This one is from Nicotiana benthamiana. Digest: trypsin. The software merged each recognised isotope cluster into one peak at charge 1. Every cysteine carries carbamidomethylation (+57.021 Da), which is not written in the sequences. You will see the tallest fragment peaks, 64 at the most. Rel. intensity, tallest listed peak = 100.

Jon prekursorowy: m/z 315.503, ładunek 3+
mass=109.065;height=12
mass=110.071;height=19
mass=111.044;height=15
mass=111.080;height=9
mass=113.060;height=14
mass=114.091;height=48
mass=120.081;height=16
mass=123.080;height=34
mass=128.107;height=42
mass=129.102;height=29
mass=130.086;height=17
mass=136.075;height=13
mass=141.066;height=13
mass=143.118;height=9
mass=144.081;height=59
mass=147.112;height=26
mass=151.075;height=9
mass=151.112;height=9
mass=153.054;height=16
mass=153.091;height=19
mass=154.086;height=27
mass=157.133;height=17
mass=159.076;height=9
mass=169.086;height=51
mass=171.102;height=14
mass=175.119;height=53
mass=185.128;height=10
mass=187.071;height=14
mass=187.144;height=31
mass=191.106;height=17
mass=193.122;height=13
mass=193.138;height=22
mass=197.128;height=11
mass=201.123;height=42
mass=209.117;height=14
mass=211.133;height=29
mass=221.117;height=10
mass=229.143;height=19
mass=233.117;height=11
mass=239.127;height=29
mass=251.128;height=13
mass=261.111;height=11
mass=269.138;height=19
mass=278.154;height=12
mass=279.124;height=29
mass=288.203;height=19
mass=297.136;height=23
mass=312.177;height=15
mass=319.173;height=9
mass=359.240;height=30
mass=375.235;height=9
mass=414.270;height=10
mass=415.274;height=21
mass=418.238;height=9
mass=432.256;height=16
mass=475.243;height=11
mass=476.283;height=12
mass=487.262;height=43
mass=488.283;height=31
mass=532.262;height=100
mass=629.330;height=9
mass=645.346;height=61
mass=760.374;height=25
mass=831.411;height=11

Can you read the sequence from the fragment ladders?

Precursor: m/z 315.503; charge: 3+; neutral mass: 943.487 Da.

Take water plus a proton (19.018) as the start and read the y series from the C-terminus:
y1 175.119: +156.101 = R
y2 312.177: +137.058 = H
y3 475.243: +163.066 = Y
y4 532.262: +57.019 = G
y5 645.346: +113.084 = L/I
y6 760.374: +115.028 = D
y7 831.411: +71.037 = A
Remainder from the last y ion to MH+: 113.08 = L/I

LADLGYHR matches; calculated mass 943.488 Da. The ladders do not distinguish L from I.

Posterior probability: 99%
Explained peaks:
imm H	110.071
imm Y	136.075
a2	157.133
y1	175.119
b2	185.128
y2	312.177
y3	475.243
y4	532.262
y5	645.346
y6	760.374
y7	831.411